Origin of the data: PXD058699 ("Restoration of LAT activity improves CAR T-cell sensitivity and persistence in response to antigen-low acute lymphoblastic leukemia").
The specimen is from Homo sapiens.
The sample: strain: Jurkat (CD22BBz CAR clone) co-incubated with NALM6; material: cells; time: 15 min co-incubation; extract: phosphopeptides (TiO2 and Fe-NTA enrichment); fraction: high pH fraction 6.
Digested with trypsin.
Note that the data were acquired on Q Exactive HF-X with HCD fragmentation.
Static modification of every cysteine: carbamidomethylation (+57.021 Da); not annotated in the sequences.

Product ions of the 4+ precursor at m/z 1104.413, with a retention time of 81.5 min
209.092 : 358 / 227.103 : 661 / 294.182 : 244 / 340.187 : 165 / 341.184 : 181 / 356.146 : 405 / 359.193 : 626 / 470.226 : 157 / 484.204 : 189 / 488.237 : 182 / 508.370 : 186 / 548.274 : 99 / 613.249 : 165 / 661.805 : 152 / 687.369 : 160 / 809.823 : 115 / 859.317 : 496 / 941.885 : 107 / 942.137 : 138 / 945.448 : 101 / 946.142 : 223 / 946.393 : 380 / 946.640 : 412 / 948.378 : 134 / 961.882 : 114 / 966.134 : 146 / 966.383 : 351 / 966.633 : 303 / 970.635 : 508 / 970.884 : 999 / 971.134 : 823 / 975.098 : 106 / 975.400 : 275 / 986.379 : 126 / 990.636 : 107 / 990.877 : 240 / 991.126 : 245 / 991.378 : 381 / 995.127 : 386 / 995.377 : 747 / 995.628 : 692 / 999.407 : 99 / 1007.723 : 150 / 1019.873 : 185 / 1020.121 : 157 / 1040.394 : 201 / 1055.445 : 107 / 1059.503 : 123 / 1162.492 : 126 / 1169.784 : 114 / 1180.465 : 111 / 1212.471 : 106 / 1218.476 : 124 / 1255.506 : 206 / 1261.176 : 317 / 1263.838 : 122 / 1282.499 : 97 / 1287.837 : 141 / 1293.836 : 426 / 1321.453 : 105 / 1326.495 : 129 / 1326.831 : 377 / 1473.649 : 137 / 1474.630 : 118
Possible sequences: {"EPIPEEQEMDFRPVDEGEECS(ph)DS(ph)EGS(ph)HNEEAKEPDK": 0.40, "none of these": 0.60}
Measured neutral mass: 4413.623 Da
Peak annotations:
m/z 359.193: y3
m/z 488.237: y4
m/z 687.369: y6
m/z 945.448: y8
m/z 1059.503: y9
m/z 227.103: b2
m/z 340.187: b3
m/z 341.184: y3-H2O
m/z 470.226: y4-H2O
m/z 661.805: y12-H3PO4++
m/z 809.823: y14-H3PO4++
m/z 209.092: b2-H2O
m/z 548.274: b5-H2O
m/z 356.146: PEE internal
m/z 484.204: PEEQ internal
m/z 613.249: PEEQE internal